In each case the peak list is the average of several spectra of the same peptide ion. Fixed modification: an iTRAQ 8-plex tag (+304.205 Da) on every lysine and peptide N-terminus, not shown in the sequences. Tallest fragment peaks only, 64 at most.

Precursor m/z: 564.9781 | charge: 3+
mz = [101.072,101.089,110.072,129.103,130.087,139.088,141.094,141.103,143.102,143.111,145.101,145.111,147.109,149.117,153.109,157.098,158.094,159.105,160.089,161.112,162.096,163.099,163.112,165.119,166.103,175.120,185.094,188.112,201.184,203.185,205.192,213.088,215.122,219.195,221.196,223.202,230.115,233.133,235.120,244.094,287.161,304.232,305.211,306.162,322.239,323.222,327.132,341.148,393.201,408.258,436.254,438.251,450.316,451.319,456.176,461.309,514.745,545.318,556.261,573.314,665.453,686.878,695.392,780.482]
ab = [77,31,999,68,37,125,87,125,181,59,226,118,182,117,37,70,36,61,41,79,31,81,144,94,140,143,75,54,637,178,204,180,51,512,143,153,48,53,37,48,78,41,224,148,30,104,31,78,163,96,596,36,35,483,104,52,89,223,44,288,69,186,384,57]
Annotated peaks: 451.319 -> y1 +K, 665.453 -> y3 +TL, 780.482 -> y4 +D, 436.254 -> b1 +M, 573.314 -> b2 +H, 287.161 -> b2²⁺, 393.201 -> b4²⁺ +PD, 514.745 -> b6²⁺ +QD, 556.261 -> b7-H2O²⁺, 408.258 -> a1, 545.318 -> a2, 341.148 -> internal PDQ, 456.176 -> internal PDQD, 101.072 -> immonium Q, 110.072 -> immonium H, 305.211 -> cleaved tag
Candidates: {"MHPDQDTLK": "99%"}
Modified residues: only the fixed ones; Intensity explained: 39%; Backbone bonds with an ion: 6 of 8; Taxon: Escherichia coli

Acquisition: Origin (species): Escherichia coli. Precursors were fragmented using HCD.